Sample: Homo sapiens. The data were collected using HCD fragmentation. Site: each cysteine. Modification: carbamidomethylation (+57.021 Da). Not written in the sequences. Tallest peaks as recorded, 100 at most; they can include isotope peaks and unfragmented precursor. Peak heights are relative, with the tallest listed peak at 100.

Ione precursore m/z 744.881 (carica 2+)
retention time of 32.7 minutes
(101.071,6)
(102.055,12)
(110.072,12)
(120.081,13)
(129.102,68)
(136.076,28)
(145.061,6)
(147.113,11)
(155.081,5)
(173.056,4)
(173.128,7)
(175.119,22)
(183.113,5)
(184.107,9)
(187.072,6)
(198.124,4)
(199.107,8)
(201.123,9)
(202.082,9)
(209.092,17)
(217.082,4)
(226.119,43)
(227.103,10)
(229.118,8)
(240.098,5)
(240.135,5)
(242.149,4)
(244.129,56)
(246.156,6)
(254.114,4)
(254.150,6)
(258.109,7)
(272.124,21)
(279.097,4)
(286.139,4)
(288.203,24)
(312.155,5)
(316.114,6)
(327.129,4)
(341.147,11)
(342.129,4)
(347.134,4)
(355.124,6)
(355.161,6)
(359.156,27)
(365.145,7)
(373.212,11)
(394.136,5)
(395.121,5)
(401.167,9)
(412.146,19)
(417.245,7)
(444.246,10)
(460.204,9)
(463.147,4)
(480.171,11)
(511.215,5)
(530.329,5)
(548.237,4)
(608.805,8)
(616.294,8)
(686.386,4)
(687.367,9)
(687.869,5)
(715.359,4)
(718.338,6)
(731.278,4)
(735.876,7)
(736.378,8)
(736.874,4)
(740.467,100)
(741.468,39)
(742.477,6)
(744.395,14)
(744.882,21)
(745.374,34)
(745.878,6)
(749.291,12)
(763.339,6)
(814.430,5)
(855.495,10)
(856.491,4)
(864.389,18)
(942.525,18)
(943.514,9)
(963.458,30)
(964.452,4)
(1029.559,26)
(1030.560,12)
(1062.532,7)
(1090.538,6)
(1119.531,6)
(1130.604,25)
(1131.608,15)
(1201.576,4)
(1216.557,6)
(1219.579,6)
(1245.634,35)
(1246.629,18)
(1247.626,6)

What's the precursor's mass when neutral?
1487.747 Da, obtained as 2 × (m/z − 1.00728).

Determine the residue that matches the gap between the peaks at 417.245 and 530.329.
The distance between the peaks is 113.084, which fits the residue mass of leucine or isoleucine (L/I), 113.084.

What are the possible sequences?
DKDTSSDPLLELR
Reliability: almost certain

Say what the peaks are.
* 740.467 = y6
* 244.129 = b2
* 226.119 = b2-H2O
* 741.468 = y6 M+1
* 1245.634 = y11
* 359.156 = b3
* 1029.559 = y9
* 1130.604 = y10
* 288.203 = y2
* 175.119 = y1
* 744.882 = prec(2+)
* 942.525 = y8
* 1246.629 = y11 M+1
* 1131.608 = y10 M+1
* 1030.560 = y9 M+1
* 749.291 = b7
* 102.055 = immonium E
* 341.147 = b3-H2O
* 855.495 = y7
* 227.103 = b2-NH3
* 687.367 = y12(2+)
* 460.204 = b4
* 736.378 = prec-H2O(2+) M+1
* 417.245 = y3
* 735.876 = prec-H2O(2+)
* 742.477 = y6 M+2
* 1247.626 = y11 M+2
* 530.329 = y4
* 687.869 = y12(2+) M+1
* 736.874 = prec-H2O(2+) M+2
* 217.082 = int. DT
* 856.491 = y7 M+1
* 342.129 = b3-NH3
* 731.278 = b7-H2O

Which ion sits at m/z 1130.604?
Identity of m/z 1130.604: y10 - the last 10 residues (TSSDPLLELR), charge 1+.

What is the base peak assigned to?
m/z 740.467, ion y6, the last 6 residues (PLLELR), charge 1+.

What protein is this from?
WD repeat-containing protein 74 (WDR74, Q6RFH5), residues 116 to 128.

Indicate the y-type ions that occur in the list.
y1, y2, y3, y4, y6, y7, y8, y9, y10, y11 and y12.